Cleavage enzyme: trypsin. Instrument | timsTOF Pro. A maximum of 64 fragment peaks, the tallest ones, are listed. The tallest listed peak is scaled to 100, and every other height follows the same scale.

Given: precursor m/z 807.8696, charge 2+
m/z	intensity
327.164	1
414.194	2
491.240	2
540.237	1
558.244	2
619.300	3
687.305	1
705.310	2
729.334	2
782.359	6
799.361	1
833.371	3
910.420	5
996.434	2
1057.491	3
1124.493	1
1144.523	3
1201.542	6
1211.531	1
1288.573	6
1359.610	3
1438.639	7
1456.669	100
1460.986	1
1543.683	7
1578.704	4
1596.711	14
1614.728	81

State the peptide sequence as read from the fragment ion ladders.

Precursor m/z = 807.8696, charge = 2+, neutral mass = 1613.725 Da.

y-ion series, C-terminus onward, starting at 19.018 (water plus a proton):
y(n) 491.240: +472.222 = residues not identified by this step
y(n) 619.300: +128.060 = Q
y(n) 782.359: +163.059 = Y
y(n) 910.420: +128.061 = Q
y(n) 1057.491: +147.071 = F
y(n) 1144.523: +87.032 = S
y(n) 1201.542: +57.019 = G
y(n) 1288.573: +87.031 = S
y(n) 1359.610: +71.037 = A
y(n) 1456.669: +97.059 = P
y(n) 1543.683: +87.014 = S
Remainder from the last y ion to MH+: 71.05 = A

b series (read from the N-terminus; start 1.007, a proton):
b(n) 327.164: +326.157 = residues not identified by this step
b(n) 414.194: +87.030 = S
b(n) 558.244: +144.050 = a gap that could be G + S
b(n) 705.310: +147.066 = F
b(n) 833.371: +128.061 = Q
b(n) 996.434: +163.063 = Y
b(n) 1124.493: +128.059 = Q
b(n) 1211.531: +87.038 = S
Whole peptide (MH+, less water) minus the last b ion: 385.19 = residues not identified by this step

Together the steps give ASPASGSFQYQS<gap 385.19>, with each open stretch written as its mass.

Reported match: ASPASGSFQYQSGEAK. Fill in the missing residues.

385.19 Da is GEAK, whose residues add up to 385.196.
Total: 1613.732 Da calculated, 1613.725 Da from the precursor.

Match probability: 99%
Ion assignments: 327.164 (b4), 414.194 (b5), 491.240 (y5), 540.237 (b7-H2O), 558.244 (b7), 619.300 (y6), 687.305 (b8-H2O), 705.310 (b8), 782.359 (y7), 799.361 (p-NH3(2+)), 833.371 (b9), 910.420 (y8), 996.434 (b10), 1057.491 (y9), 1124.493 (b11), 1144.523 (y10), 1201.542 (y11), 1211.531 (b12), 1288.573 (y12), 1359.610 (y13), 1438.639 (y14-H2O), 1456.669 (y14), 1543.683 (y15), 1614.728 (p)